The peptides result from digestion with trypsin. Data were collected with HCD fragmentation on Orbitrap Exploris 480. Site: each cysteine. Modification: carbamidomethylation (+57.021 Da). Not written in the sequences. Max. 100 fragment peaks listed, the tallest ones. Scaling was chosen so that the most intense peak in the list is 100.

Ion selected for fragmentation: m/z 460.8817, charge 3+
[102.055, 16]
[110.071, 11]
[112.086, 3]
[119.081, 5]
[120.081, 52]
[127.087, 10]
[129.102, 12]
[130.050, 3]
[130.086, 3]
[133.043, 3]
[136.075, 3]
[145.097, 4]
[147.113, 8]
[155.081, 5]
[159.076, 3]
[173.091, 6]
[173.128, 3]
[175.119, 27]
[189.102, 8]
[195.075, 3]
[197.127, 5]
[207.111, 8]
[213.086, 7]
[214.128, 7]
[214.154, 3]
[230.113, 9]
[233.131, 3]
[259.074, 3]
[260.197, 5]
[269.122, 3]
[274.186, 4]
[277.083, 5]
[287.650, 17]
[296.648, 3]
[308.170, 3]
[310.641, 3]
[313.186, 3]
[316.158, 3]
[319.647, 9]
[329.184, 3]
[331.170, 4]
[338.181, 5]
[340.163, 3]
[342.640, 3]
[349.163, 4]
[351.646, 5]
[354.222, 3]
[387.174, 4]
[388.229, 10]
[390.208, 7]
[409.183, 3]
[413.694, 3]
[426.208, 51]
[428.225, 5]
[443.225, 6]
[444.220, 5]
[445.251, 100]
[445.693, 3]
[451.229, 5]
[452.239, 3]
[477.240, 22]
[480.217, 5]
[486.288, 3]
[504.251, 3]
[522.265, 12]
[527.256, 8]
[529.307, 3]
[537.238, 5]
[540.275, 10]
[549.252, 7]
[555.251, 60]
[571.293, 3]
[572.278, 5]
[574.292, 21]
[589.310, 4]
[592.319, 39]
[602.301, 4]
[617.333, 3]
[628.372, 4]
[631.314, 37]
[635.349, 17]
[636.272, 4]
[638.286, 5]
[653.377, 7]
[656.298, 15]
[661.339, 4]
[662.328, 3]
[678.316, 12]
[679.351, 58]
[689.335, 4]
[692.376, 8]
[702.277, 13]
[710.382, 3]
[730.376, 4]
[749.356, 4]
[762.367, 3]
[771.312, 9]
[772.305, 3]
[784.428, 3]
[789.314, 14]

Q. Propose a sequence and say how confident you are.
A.
1. RGPDEM[Oxidation]SFGNVR (very strong, 99%)

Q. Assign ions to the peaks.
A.
445.251: y4
555.251: b5
679.351: y6
120.081: imm F
426.208: b4
592.319: y5
175.119: y1
102.055: imm E
789.314: b7
388.229: y3
127.087: internal GP-28
771.312: b7-18
527.256: a5
213.086: internal PD
214.128: b2
537.238: b5-18
277.083: internal EM[Oxidation]
351.646: b6^2
155.081: internal GP
638.286: b6-64
428.225: y4-17
331.170: y6-18^2
661.339: y6-18
274.186: y2
269.122: b5-18^2
259.074: internal EM[Oxidation]-18
662.328: y6-17
342.640: b6-18^2
413.694: y7^2
409.183: b4-17
112.086: imm R-17
Another precursor seems to contribute: SLHTTIVGPSSQR (3+), giving b3 338.181, y3 390.208, y4 477.240, b5 540.275, y5 574.292, y6 631.314